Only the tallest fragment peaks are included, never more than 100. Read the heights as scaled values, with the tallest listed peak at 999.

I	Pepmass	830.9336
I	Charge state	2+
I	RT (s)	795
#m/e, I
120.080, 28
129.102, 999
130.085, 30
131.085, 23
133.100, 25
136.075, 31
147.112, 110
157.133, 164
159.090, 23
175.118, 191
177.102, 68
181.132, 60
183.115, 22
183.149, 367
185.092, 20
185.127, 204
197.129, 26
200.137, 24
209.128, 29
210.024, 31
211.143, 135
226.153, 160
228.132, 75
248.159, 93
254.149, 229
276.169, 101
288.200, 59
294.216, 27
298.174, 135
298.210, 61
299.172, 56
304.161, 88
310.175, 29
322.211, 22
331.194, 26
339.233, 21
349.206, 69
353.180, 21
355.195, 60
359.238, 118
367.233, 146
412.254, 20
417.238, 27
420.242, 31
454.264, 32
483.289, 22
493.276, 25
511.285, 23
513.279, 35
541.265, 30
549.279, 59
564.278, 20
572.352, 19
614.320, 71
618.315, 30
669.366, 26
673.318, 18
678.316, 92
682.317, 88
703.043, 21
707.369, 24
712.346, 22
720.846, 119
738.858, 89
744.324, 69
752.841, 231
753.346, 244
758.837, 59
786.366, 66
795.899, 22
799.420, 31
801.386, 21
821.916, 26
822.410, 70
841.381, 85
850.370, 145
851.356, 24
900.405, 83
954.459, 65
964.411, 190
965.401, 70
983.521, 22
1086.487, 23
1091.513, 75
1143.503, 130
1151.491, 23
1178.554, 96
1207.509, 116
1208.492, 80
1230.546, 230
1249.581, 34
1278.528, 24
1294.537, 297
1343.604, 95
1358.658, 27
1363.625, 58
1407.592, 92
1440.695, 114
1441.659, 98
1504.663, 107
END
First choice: ALLNASHLYEEATTK
Probability: 0.99
Elemental formula: C73H117N19O25; Monoisotopic mass: 1659.8468 Da; Precursor mass error: +3.5 ppm; Explained intensity: 33%; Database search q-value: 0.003; Protein: Dihydrolipoyl dehydrogenase, mitochondrial (lpd, Q54EW8); Protein positions: 71-85; Protein's organism: Dictyostelium discoideum; Precursor neutral mass: 1659.853 Da; Residues the ladder does not order: A1-L2
Peak identities: 129.102 = y1-18; 130.085 = y1-17; 136.075 = imm. Y; 147.112 = y1; 157.133 = a2; 185.127 = b2; 248.159 = y2; 298.210 = b3; 331.194 = y3-18; 349.206 = y3; 412.254 = b4; 420.242 = y4; 483.289 = b5; 549.279 = y5; 673.318 = y12-18^2; 678.316 = y6; 682.317 = y12^2; 707.369 = b7; 738.858 = y13^2; 821.916 = parent-18^2; 822.410 = parent-17^2; 841.381 = y7; 954.459 = y8; 983.521 = b9; 1091.513 = y9; 1178.554 = y10; 1249.581 = y11; 1363.625 = y12

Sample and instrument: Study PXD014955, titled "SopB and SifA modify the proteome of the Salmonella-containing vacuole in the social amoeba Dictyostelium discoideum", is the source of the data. Species listed for the study: Dictyostelium discoideum and Salmonella enterica subsp. enterica serovar Typhimurium str. 14028S. Proteins were cut into peptides with trypsin. MS/MS on Q Exactive, fragmentation by HCD.